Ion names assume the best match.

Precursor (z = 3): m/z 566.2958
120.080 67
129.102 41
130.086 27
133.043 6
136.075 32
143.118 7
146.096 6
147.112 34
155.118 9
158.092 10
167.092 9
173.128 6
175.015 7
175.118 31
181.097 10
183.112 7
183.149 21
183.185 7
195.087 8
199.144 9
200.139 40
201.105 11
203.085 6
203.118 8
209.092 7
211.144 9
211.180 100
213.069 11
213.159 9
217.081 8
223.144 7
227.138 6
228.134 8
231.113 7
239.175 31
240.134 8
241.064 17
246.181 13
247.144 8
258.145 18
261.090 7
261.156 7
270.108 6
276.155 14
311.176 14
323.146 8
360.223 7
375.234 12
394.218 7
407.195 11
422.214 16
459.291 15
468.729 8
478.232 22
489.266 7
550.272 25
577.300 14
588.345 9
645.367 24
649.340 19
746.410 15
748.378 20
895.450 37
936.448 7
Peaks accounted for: 147.112 is y1 | 276.155 is y2 | 407.195 is y3 | 478.232 is y4 | 577.300 is y5 | 228.134 is b2 | 422.214 is b4 | 550.272 is b5 | 649.340 is b6 | 936.448 is b9 | 468.729 is b9^2 | 129.102 is y1-18 | 130.086 is y1-17 | 258.145 is y2-18 | 200.139 is a2 | 394.218 is a4 | 323.146 is GHQ internal
Ranked matches:
  (+57.02)-GLGHQVATDALVAMEK (prob. 65%)
  GLGH(+57.02)QVATDALVAMEK (prob. 5%)
  other (prob. 30%)
Too few site-determining ions to place the modification firmly.
Measured neutral mass: 1695.866 Da

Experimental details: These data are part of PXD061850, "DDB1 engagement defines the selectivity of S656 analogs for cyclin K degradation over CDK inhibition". The sample under study is from Homo sapiens. Conditions of this sample: strain: OCI-AML5; material: cells. The proteins were cleaved with trypsin. Data were collected with HCD fragmentation on Q Exactive HF.